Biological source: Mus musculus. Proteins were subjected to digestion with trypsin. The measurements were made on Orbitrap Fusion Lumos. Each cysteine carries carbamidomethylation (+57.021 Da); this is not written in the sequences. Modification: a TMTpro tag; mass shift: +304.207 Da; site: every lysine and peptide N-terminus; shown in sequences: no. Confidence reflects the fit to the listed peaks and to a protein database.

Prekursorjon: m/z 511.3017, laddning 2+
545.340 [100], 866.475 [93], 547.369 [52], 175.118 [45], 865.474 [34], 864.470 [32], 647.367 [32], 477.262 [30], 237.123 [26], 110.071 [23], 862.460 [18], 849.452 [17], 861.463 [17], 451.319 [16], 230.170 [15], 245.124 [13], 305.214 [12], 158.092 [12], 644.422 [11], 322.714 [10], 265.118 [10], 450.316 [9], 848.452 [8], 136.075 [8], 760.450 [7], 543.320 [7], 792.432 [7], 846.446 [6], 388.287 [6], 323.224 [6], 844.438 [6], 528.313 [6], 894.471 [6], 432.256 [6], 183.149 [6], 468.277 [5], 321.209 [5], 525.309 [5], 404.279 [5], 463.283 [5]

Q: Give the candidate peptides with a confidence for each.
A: GDIGLSR
Assignment confidence: good, 85%
Also possible: GDLGLSR (speculative, 15%)

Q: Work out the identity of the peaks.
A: 158.092 (y1-NH3), 175.118 (y1), 245.124 (y2-NH3), 305.214 (cleaved tag), 432.256 (y4), 477.262 (b2), 528.313 (y5-NH3), 545.340 (y5), 647.367 (b4), 760.450 (b5)